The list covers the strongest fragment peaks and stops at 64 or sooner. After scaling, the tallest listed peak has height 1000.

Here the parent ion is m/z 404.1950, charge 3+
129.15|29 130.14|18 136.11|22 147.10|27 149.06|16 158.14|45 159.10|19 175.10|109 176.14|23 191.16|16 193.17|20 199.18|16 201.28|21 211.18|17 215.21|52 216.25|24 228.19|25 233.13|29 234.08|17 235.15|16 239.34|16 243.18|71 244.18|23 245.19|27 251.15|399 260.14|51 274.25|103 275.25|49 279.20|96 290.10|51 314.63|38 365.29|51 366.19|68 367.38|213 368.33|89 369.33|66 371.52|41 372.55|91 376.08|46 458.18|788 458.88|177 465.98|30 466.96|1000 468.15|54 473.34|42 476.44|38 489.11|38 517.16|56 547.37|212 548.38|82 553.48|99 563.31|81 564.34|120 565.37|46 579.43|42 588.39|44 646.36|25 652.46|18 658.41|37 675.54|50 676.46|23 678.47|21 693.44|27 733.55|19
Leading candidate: DYQASEDKVR
Confidence: very high
PTMs: none
Elemental formula: C50H79N15O20
Precursor error: +0.5 ppm
Matched intensity: 56%
Bonds covered: 5 of 9
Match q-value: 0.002
From protein: F-box/LRR-repeat protein 18 (FBXL18, Q96ME1)
Residues: 77-86
Taxon: Homo sapiens
Neutral mass: 1209.563 Da
Stretches of unproven order: D1-Y2, Q3-A4, E6-K8
Peak labels:
mz,ion
136.11,Y immonium
175.10,y1+
251.15,a2+
274.25,y2+
279.20,b2+
367.38,y6++
458.18,y8-H2O++ or y8-NH3++
466.96,y8++
547.37,b5-H2O+
646.36,y5+

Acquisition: The sample analysed here came from Homo sapiens. BioID proximity biotinylation was used to map the in-cell neighbours of the invadopodia protein Tks5 in MDA-MB-231 breast cancer cells seeded on gelatin. Biotinylated proteins captured from cells expressing full-length Tks5-BirA*, PX-domain-deleted Tks5-BirA* (short form, not localized to invadopodia) or BirA* alone were compared by label-free quantification, with biological duplicates each injected three times. Protein cleavage by trypsin. Instrument of acquisition: LTQ Orbitrap Velos. Expect fragment mass errors of up to 0.5 m/z.